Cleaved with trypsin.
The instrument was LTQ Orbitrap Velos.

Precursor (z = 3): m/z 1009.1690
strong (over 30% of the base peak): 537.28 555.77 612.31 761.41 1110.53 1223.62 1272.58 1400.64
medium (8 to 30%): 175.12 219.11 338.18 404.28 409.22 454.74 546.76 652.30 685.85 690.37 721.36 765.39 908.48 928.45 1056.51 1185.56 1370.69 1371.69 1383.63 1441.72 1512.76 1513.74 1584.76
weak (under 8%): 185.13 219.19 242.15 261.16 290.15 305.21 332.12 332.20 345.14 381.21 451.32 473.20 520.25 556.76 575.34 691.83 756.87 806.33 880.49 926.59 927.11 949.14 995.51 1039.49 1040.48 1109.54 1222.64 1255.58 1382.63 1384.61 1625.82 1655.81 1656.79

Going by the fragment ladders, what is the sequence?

From precursor m/z 1009.1690 and charge 3+, the neutral mass comes to 3024.485 Da.

Beginning at water plus a proton (19.018), read the y ions from the C-terminus:
y1 175.12: +156.10 = R
y2 338.18: +163.06 = Y
y3 409.22: +71.04 = A
y4 537.28: +128.06 = Q
y5 652.30: +115.02 = D
y6 765.39: +113.09 = L/I
y7 928.45: +163.06 = Y
y8 1056.51: +128.06 = Q
y9 1185.56: +129.05 = E
y10 1272.58: +87.02 = S
y11 1400.64: +128.06 = Q
y13 1584.76: +184.12 = a gap (could be A + L/I, in either order)
Going from the last y ion to the whole peptide (MH+): 1440.73 = a gap of unknown composition

b-ion series, N-terminus onward, starting at 1.007 (a proton):
b1 404.28: +403.27 = V with the terminal +304.21
b? 690.37: +286.09 = a gap of unknown composition
b? 761.41: +71.04 = A
b? 908.48: +147.07 = F
b? 995.51: +87.03 = S
b? 1110.53: +115.02 = D
b? 1223.62: +113.09 = L/I
b? 1370.69: +147.07 = F
b? 1441.72: +71.03 = A
b? 1512.76: +71.04 = A

Given the precursor mass, the b ion at 1512.76 and the y ion at 1400.64 break bonds that are 113.10 apart: L/I

Result: (itraq8)-V(286.09 Da)AFSDLFAALQSEQYLDQAYR, incomplete where a mass is shown. L stands for leucine or isoleucine, which have the same mass.

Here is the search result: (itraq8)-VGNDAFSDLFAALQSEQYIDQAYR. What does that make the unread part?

The gap of 286.09 is GND, calculated 286.091.
The peptide's calculated mass is 3024.477 Da.

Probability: 0.99
Peak labels:
* 175.12 = y1
* 185.13 = int AL
* 219.11 = int AF
* 242.15 = int LQ
* 261.16 = int LF
* 290.15 = int FAA
* 305.21 = intact tag
* 332.20 = int LFA
* 338.18 = y2
* 345.14 = int QSE
* 404.28 = b1
* 409.22 = y3
* 473.20 = int QSEQ
* 520.25 = y4-NH3
* 537.28 = y4
* 652.30 = y5
* 690.37 = b4
* 761.41 = b5
* 765.39 = y6
* 908.48 = b6
* 928.45 = y7
* 995.51 = b7
* 1039.49 = y8-NH3
* 1056.51 = y8
* 1110.53 = b8
* 1185.56 = y9
* 1223.62 = b9
* 1272.58 = y10
* 1370.69 = b10
* 1371.69 = b10 isotope
* 1382.63 = y11-H2O
* 1400.64 = y11
* 1441.72 = b11
* 1512.76 = b12
* 1584.76 = y13